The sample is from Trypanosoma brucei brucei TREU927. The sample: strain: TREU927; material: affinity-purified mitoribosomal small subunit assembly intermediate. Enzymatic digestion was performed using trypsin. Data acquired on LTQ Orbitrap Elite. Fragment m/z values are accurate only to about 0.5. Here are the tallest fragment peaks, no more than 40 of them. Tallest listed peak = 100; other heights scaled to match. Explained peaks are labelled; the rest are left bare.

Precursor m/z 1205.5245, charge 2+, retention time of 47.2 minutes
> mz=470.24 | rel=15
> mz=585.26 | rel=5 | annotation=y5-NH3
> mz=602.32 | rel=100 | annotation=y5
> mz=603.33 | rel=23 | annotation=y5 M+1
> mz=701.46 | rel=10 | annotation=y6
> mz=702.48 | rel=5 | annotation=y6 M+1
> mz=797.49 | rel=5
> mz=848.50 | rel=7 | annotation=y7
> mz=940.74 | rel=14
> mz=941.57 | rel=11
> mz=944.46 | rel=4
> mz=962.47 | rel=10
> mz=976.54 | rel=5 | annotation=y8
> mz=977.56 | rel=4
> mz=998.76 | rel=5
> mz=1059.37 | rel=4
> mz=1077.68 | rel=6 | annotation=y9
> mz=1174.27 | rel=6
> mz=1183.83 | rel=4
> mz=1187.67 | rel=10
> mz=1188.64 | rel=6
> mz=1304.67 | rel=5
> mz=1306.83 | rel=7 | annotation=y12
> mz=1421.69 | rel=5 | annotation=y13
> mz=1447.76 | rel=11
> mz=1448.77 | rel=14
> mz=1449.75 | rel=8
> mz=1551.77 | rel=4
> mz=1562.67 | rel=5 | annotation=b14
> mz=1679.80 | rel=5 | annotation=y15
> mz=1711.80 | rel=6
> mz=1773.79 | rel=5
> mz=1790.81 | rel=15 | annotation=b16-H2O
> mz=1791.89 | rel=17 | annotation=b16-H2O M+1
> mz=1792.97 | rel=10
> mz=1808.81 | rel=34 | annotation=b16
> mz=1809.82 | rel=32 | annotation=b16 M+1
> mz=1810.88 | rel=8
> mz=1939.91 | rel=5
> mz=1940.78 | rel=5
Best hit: DC(cam)NVELEEDGGDTQFVPVC(cam)AR
Reliability: 0.90
Modifications: carbamidomethylation on C2 and carbamidomethylation on C19
Cleavages seen: 8 of 20
From protein: Translation initiation factor IF-2, chloroplastic (Tb07.28B13.850, Q57WE3)
Residues: 328-348
Protein's organism: Trypanosoma brucei
Measured neutral mass: 2409.034 Da
Order taken from the database: D1-L6, G10-D12, P17-R21